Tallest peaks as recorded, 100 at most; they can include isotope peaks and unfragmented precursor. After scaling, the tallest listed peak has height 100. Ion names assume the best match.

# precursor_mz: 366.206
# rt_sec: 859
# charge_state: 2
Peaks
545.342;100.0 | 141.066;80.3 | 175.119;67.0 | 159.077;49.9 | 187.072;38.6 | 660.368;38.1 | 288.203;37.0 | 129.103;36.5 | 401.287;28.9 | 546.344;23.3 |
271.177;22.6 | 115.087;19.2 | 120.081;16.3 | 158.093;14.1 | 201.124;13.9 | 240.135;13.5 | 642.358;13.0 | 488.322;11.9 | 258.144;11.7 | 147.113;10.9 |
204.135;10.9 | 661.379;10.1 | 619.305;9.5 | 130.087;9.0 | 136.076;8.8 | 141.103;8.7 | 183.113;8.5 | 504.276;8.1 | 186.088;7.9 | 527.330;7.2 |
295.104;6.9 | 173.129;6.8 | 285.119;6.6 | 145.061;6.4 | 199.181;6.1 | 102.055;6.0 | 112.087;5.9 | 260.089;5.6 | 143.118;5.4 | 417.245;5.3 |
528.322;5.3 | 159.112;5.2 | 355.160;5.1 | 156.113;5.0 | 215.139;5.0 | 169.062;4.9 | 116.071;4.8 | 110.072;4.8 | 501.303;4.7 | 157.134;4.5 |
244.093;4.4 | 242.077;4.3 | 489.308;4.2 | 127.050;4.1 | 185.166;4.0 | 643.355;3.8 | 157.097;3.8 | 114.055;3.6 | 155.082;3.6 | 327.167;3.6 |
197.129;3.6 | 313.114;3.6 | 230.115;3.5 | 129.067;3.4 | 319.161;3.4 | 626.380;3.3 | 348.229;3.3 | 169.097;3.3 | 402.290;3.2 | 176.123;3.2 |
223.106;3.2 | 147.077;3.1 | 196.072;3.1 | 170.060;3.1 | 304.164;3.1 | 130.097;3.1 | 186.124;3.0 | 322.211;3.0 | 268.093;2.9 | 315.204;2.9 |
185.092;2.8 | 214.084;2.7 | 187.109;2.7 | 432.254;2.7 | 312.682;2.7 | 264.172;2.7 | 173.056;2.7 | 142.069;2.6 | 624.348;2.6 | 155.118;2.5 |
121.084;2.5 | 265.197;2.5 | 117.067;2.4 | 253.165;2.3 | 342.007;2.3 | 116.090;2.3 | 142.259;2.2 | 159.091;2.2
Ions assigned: 175.12 y1; 288.20 y2; 401.29 y3; 488.32 y4; 545.34 y5; 660.37 y6; 187.07 b2; 244.09 b3; 158.09 y1-NH3; 271.18 y2-NH3; 527.33 y5-H2O; 264.17 y5-H2O(2+); 642.36 y6-H2O; 169.06 b2-H2O; 313.11 b4-H2O; 159.08 a2; 117.07 int. GS-CO; 127.05 int. GS-H2O; 145.06 int. GS; 173.06 int. DG; 173.13 int. SI-CO; 183.11 int. SI-H2O; 201.12 int. SI; 240.14 int. GSI-H2O; 242.08 int. DGS-H2O; 258.14 int. GSI; 260.09 int. DGS; 112.09 R-NH3 immonium; 176.12 y1 iso1; 402.29 y3 iso1; 546.34 y5 iso1
Proposed sequence: ADGSIIR
Posterior probability: 0.99
Next best: none
Formula: C30H54N10O11
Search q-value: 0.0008
Observed mass: 730.397 Da

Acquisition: The proteins had been digested by trypsin. Fragmentation: HCD; instrument: Q Exactive HF.